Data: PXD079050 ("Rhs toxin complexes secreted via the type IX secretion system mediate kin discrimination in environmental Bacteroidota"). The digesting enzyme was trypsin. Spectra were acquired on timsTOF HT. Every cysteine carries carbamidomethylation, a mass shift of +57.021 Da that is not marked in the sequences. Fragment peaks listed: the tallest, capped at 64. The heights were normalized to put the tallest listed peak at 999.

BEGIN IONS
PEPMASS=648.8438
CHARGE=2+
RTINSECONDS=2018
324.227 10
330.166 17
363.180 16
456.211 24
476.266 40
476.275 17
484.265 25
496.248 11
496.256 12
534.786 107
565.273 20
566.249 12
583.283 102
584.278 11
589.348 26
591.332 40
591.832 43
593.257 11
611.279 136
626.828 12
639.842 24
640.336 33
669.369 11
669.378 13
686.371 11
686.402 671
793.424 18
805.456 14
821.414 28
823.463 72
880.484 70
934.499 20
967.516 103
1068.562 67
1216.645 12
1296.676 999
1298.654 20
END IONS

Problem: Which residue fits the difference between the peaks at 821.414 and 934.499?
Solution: Gap of 113.085 observed, consistent with residue mass 113.084 for leucine or isoleucine (L/I).

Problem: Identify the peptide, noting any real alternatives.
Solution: DLTSGHPIIMGR
ID confidence: secure
Other contenders: none close

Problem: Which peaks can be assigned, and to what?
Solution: y3 = 363.180, y4 = 476.266, y5 = 589.348, y6 = 686.402, y7 = 823.463, y8 = 880.484, y9 = 967.516, y9^2 = 484.265, y10 = 1068.562, y10^2 = 534.786, y11^2 = 591.332, b3 = 330.166, b6 = 611.279, b8 = 821.414, b9 = 934.499, y6-NH3 = 669.378, b5-H2O = 456.211, a6 = 583.283, a8 = 793.424, prec-H2O^2 = 639.842, prec = 1296.676, PII internal = 324.227, y11^2+i = 591.832